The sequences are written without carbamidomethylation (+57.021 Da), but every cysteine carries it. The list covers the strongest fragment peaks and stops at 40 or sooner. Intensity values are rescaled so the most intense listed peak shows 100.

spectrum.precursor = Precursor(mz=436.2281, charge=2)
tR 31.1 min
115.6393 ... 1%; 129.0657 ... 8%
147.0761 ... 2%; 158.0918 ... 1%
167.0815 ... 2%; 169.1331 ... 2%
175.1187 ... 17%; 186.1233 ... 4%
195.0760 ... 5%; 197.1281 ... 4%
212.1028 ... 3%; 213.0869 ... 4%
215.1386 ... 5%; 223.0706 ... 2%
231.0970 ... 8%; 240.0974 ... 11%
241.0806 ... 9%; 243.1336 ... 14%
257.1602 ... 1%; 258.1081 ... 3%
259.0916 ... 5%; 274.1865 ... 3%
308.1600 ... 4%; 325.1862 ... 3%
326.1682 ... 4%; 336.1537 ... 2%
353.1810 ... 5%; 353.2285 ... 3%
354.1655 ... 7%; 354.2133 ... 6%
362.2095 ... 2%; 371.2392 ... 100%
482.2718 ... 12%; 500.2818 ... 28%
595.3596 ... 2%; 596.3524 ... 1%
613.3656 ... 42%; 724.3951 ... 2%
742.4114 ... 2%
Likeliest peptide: EQ(+0.98)LEPVR
Conf.: 95%
PTMs: deamidation on Q2
Chemical formula: C37H62N10O14
Theoretical neutral mass: 870.4447 Da
Mass error: -3.5 ppm
Share of listed intensity explained: 83%
Protein: Beta,beta-carotene 15,15'-dioxygenase (BCO1, Q9HAY6)
Position in protein: 11-17
Organism: Homo sapiens
Neutral mass: 870.442 Da
Order not shown by the fragments: none
Assigned peaks: y1-NH3 (158.0918), internal PV-CO (169.1331), y1 (175.1187), internal PV (197.1281), internal Q(+0.98)L-CO (215.1386), a2 (231.0970), b2-H2O (241.0806), internal Q(+0.98)L (243.1336), y2-NH3 (257.1602), b2 (259.0916), y2 (274.1865), internal EPV-H2O (308.1600), internal EPV (326.1682), y3-H2O (353.2285), b3-H2O (354.1655), y3-NH3 (354.2133), y3 (371.2392), y4-H2O (482.2718), y4 (500.2818), y5-H2O (595.3596), y5 (613.3656), y6-H2O (724.3951), y6 (742.4114)

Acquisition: This one is from Homo sapiens. Digest: trypsin. Peptides were fragmented with HCD.